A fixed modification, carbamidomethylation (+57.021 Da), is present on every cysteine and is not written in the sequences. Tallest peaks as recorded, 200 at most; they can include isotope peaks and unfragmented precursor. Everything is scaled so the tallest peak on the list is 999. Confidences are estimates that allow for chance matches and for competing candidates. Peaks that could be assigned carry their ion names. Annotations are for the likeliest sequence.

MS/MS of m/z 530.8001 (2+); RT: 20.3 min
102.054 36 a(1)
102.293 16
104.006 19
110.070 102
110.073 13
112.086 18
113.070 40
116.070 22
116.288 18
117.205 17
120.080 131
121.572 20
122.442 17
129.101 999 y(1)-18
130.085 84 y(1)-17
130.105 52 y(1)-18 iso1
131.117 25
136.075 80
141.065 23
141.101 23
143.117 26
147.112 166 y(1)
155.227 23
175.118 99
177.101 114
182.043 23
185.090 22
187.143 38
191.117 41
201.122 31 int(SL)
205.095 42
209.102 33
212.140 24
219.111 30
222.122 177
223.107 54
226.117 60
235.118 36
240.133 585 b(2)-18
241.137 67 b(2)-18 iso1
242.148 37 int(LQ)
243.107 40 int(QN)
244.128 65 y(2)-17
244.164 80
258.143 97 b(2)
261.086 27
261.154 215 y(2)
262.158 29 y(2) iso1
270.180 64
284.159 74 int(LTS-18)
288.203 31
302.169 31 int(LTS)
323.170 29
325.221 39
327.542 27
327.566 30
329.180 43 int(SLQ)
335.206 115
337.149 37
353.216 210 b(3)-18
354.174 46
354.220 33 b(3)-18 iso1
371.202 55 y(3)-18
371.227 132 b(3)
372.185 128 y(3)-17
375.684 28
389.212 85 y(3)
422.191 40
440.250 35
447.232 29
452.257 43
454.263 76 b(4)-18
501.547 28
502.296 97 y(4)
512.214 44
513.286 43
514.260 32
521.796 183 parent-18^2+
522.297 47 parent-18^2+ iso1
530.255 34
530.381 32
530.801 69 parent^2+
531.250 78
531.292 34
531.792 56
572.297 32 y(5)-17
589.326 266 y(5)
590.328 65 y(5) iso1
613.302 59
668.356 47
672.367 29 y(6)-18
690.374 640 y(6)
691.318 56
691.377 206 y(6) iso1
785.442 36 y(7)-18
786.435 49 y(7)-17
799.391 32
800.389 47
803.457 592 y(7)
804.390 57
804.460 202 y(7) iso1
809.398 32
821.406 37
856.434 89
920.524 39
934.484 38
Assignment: EKLTSLQNK (near certain, 99%)
PTMs: none; Molecular formula: C45H81N13O16; Monoisotopic mass: 1059.5924 Da; Explained intensity: 66%; From protein: Branched-chain-amino-acid aminotransferase (Fjoh_4770, A5FAK5); Location: 335-343; Organism: Flavobacterium johnsoniae; Observed mass: 1059.586 Da; Residues the ladder does not order: E1-K2

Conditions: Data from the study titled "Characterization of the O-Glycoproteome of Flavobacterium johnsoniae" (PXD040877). Derived from Flavobacterium johnsoniae UW101. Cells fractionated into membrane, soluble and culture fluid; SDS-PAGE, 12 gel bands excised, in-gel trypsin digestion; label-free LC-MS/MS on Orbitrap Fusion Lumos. Sample details: strain: UW101; material: soluble fraction; extract: SDS-PAGE gel bands, trypsin digest. enzyme=trypsin. The peptides were measured on Orbitrap Fusion Lumos.